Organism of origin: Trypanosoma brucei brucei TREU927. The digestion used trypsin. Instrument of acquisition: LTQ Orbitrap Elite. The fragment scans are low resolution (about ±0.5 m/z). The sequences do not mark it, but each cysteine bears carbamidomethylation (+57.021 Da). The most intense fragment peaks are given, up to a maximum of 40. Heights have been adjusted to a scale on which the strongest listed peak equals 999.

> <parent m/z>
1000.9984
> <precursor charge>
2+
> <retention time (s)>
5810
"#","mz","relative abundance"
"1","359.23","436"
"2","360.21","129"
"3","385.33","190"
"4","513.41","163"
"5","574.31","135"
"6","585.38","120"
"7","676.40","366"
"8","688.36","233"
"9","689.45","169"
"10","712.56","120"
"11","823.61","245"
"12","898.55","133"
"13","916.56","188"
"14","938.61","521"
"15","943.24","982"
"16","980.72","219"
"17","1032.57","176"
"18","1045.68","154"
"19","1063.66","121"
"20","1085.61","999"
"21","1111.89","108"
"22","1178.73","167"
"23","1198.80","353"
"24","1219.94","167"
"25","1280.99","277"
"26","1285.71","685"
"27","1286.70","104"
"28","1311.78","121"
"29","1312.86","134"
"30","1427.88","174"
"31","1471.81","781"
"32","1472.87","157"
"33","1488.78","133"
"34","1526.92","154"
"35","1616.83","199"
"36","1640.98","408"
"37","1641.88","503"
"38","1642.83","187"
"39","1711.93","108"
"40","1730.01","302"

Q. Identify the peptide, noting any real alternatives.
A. MGLEVWSLFDFYQLPR [very strong]

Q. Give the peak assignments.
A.
ion	m/z
y8	1085.61
y11	1471.81
y10	1285.71
y7	938.61
y5	676.40
y9	1198.80
b14	1730.01
y6	823.61
a6	688.36
b13	1616.83
y3	385.33
b8	916.56
b10	1178.73
y4	513.41
y11 isotope	1472.87
b9-H2O	1045.68
b8-H2O	898.55
b12	1488.78
b9	1063.66
b14-H2O	1711.93
y10 isotope	1286.70

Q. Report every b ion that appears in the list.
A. b8, b9, b10, b12, b13 and b14.

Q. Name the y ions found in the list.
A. y3, y4, y5, y6, y7, y8, y9, y10 and y11.